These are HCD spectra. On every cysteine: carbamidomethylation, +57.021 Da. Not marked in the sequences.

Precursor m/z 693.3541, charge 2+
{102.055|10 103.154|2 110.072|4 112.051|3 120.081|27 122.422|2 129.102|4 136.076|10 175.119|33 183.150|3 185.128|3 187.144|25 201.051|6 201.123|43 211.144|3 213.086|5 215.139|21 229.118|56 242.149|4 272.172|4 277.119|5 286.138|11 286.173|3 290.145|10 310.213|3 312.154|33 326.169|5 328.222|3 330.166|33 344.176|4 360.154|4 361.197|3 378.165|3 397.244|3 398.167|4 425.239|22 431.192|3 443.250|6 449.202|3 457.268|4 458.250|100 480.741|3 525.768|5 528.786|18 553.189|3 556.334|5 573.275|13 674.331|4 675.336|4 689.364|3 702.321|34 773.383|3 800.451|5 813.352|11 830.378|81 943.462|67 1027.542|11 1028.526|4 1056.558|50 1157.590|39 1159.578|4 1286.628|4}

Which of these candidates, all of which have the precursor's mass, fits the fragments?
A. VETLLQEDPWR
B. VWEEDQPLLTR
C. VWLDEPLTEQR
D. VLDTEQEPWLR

A = VETLLQEDPWR. Matched b and y ions stand at 14 for A, 2 for B, 2 for C and 2 for D.

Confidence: almost certain
Annotation:
m/z 458.25: y3
m/z 830.38: y6
m/z 943.46: y7
m/z 229.12: b2
m/z 1056.56: y8
m/z 201.12: a2
m/z 1157.59: y9
m/z 702.32: y5
m/z 330.17: b3
m/z 312.15: b3-H2O
m/z 175.12: y1
m/z 187.14: int(TL-CO)
m/z 425.24: b4-H2O
m/z 215.14: int(TL)
m/z 573.28: y4
m/z 813.35: y6-NH3
m/z 102.06: imm E
m/z 443.25: b4
m/z 213.09: int(DP)
m/z 556.33: b5
m/z 457.27: int(ETLL)
m/z 242.15: int(LQ)
m/z 344.18: y2-NH3
m/z 1286.63: y10
m/z 328.22: int(TLL)
m/z 310.21: int(TLL-H2O)
m/z 361.20: y2